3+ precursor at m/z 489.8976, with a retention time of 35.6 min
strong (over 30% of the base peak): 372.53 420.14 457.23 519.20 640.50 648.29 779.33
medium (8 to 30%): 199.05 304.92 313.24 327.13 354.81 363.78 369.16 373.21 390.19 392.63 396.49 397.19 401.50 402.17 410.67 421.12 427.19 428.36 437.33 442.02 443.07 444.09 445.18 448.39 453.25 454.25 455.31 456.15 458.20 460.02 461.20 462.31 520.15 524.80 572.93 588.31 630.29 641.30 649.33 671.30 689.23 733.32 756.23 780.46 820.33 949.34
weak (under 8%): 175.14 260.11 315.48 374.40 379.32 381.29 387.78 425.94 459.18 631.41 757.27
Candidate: SLHYSTMEVDASK, 0.99
Theoretical neutral mass: 1466.6711 Da | Cleavages seen: 5 of 12 | From protein: Uncharacterized protein (TCDM_10537, V5D2Y5) | Residues: 250-262 | Observed mass: 1466.671 Da
Explained peaks:
m/z 648.29: y6
m/z 519.20: y5
m/z 420.14: y4
m/z 779.33: y7
m/z 649.33: y6 M+1
m/z 390.19: y7²⁺
m/z 410.67: b7²⁺
m/z 689.23: b6
m/z 671.30: b6-H2O
m/z 524.80: b9²⁺
m/z 949.34: b8
m/z 520.15: y5 M+1
m/z 780.46: y7 M+1
m/z 820.33: b7
m/z 421.12: y4 M+1
m/z 588.31: b5
m/z 260.11: y5²⁺
m/z 381.29: y7-H2O²⁺

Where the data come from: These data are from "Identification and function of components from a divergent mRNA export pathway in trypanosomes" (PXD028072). Source organism: Trypanosoma cruzi Dm28c. Sample details: strain: Dm28c; genotype: wild type. The proteins were cleaved with trypsin. Instrument: LTQ Orbitrap XL ETD. Fragments were measured at unit resolution, so match them within 0.5 m/z.